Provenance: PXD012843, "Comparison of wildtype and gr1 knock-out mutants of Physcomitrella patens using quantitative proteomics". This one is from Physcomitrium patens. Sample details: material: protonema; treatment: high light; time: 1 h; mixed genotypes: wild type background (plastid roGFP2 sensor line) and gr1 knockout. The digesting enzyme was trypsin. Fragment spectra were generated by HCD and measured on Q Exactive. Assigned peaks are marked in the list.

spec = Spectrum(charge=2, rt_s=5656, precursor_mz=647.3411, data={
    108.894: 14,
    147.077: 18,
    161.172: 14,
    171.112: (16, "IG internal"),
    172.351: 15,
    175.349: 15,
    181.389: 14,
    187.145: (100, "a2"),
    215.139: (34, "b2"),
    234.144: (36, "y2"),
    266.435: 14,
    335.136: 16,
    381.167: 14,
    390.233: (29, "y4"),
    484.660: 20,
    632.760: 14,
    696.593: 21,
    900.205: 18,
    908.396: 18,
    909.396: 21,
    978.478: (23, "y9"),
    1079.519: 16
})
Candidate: TLTDNM[Oxidation]VIGVSK - probable, 90%
Elemental formula: C54H96N14O20S | Theoretical neutral mass: 1292.6646 Da | Intensity explained: 48% | Measured neutral mass: 1292.668 Da | Stretches of unproven order: T1-L2, D4-I8, G9-V10, S11-K12